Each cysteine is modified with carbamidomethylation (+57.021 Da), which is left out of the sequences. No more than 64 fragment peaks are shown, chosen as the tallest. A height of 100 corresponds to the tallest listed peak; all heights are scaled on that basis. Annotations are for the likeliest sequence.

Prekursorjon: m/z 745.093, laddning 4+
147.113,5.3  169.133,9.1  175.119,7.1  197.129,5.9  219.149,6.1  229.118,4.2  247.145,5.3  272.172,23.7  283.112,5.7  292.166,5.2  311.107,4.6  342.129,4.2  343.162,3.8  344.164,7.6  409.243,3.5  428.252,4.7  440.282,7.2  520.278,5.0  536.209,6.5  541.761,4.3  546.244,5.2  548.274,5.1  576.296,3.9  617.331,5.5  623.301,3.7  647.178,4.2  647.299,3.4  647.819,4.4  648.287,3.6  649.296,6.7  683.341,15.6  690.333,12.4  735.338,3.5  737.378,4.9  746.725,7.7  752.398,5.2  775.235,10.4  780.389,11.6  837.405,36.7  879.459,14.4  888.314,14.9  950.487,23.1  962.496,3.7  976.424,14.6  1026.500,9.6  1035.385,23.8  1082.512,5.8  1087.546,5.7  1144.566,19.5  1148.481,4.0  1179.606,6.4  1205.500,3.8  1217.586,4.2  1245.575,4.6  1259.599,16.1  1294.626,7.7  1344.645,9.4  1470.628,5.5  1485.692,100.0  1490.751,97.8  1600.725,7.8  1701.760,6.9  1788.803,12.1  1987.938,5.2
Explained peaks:
169.133  internal-PV-CO
175.119  y1+
197.129  internal-PV
229.118  internal-VE
283.112  internal-M[+15.9949]Y-CO
292.166  b2+
311.107  internal-M[+15.9949]Y
342.129  internal-DPE
344.164  internal-PVM[+15.9949]
520.278  b4+
536.209  internal-PEN[+0.9840]GH
576.296  y4+
649.296  internal-PEN[+0.9840]GHI
683.341  b5+
690.333  y5+
752.398  a6+
780.389  b6+
837.405  y6+
879.459  b7+
950.487  y7+
962.496  b8-CH4SO+
976.424  y16++
1026.500  b8+
1087.546  y8+
1144.566  y9+
1259.599  y10+
1485.692  y12+
1600.725  y13+
1701.760  y14+
1788.803  y15+
Putative peptide: YKVEYPVM[+15.9949]YSTDPEN[+0.9840]GHIFNCIQR
Posterior probability: 98%
PTMs: oxidation on M8 and deamidation on N15
Molecular formula: C132H193N33O42S2
Calculated monoisotopic mass: 2976.3422 Da
From protein: Glutathione S-transferase 3, mitochondrial (Mgst3, G3HPP3)
Location: 36-59
Protein's organism: Cricetulus griseus
Order taken from the database: Y1-K2, V3-E4, P13-E14, C21-Q23

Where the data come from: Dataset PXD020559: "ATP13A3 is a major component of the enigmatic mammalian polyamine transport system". The sample analysed here came from Cricetulus griseus. Experimental condition: strain: CHO cells; material: cells; extract: membrane fraction. Digested with trypsin. Spectra from Q Exactive HF. Multiply charged fragments may be listed at their singly charged m/z, since the data were charge-deconvoluted.